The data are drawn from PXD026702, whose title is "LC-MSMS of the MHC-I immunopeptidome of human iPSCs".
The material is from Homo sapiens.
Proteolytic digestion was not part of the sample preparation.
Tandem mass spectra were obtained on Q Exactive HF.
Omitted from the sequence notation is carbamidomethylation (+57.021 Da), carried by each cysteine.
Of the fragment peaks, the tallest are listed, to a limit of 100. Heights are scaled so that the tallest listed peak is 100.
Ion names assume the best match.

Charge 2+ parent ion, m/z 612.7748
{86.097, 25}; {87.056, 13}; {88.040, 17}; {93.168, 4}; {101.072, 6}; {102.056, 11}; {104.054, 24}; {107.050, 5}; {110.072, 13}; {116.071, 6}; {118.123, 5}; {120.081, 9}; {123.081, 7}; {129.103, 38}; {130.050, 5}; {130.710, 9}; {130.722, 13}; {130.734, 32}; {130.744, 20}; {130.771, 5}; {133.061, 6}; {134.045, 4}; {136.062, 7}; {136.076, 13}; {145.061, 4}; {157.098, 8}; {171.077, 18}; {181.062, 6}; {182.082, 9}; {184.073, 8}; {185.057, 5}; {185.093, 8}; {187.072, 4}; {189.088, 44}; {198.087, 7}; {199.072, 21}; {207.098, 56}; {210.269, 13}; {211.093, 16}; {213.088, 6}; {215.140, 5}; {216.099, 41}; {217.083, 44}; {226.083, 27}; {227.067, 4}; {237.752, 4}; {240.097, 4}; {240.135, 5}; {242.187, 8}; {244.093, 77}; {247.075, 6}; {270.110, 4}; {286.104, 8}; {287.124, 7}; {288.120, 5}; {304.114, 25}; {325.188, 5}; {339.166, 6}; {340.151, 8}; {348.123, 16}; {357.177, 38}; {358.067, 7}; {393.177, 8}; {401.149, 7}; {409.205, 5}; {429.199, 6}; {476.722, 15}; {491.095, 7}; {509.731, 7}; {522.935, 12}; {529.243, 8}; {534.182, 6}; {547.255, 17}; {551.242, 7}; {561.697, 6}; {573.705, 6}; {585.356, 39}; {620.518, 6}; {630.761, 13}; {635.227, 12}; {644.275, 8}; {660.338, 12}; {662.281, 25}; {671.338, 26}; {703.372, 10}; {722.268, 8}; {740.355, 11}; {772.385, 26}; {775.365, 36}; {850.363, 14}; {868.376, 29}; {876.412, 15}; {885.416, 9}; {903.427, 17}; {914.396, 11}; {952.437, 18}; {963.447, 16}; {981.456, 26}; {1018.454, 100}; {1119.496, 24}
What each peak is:
207.098  y2 +TS
868.376  y8
981.456  y9 +L
244.093  b2 +NE
357.177  b3 +L
671.338  b6 +KGE
772.385  b7 +T
903.427  b8 +M
1018.454  b9 +D
509.731  b9^2
1119.496  b10 +T
88.040  y1-H2O
189.088  y2-H2O
304.114  y3-H2O
722.268  y7-H2O
850.363  y8-H2O
963.447  y9-H2O
226.083  b2-H2O
227.067  b2-NH3
339.166  b3-H2O
340.151  b3-NH3
885.416  b8-H2O
87.056  a1
216.099  a2
187.072  int(GE)
199.072  int(DT-H2O)
217.083  int(DT)
242.187  int(LK)
247.075  int(MD)
270.110  int(GET-H2O)
288.120  int(GET)
348.123  int(TMD)
86.097  immonium L/I
102.056  immonium E
104.054  immonium M
Peptide call: NELKGETMDTS, 99%
Modifications: none
Theoretical neutral mass: 1223.5340 Da
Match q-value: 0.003
Neutral mass: 1223.535 Da
Order taken from the database: N1-E2, K4-E6